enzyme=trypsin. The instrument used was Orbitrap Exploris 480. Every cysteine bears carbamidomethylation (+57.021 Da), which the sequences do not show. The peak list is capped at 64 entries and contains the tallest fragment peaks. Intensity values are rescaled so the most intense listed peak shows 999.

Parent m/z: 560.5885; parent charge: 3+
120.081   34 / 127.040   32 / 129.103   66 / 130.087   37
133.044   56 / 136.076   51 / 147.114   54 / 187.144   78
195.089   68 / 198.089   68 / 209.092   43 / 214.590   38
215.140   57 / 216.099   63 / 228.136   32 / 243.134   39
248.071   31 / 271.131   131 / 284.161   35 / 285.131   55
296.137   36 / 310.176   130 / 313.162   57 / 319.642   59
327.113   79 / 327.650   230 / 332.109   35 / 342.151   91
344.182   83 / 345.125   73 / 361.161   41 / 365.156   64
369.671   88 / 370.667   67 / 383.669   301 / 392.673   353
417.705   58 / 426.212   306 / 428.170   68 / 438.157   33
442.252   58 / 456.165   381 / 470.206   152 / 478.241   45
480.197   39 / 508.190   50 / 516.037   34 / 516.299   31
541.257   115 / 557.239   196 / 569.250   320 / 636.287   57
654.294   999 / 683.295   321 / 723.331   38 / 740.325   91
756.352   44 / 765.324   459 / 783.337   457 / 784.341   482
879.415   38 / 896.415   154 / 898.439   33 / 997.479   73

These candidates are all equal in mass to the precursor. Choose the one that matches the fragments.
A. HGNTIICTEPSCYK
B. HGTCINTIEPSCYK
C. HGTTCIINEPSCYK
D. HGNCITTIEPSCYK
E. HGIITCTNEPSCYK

B, peptide HGTCINTIEPSCYK.

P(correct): 99%
Labelled peaks: y1 +K at 147.114 | y2 +Y at 310.176 | y3 +C at 470.206 | y4 +S at 557.239 | y5 +P at 654.294 | y5^2 at 327.650 | y6 +E at 783.337 | y7 +I at 896.415 | y8 +T at 997.479 | b2 +HG at 195.089 | b3 +T at 296.137 | b4 +C at 456.165 | b5 +I at 569.250 | b5^2 at 285.131 | b6 +N at 683.295 | b6^2 at 342.151 | b7 +T at 784.341 | b7^2 at 392.673 | y1-H2O at 129.103 | y1-NH3 at 130.087 | y5-H2O at 636.287 | y6-H2O at 765.324 | b4-H2O at 438.157 | b7-H2O^2 at 383.669 | b8-H2O at 879.415 | a4 at 428.170 | a5 at 541.257 | a7 at 756.352 | internal TI-CO at 187.144 | internal NT-H2O at 198.089 | internal TI at 215.140 | internal NT at 216.099 | internal IN at 228.136 | internal IE at 243.134 | internal SC at 248.071 | internal PSC-H2O at 327.113 | internal TIE at 344.182 | internal PSC at 345.125 | internal PSCY at 508.190 | imm C(cam) at 133.044 | imm Y at 136.076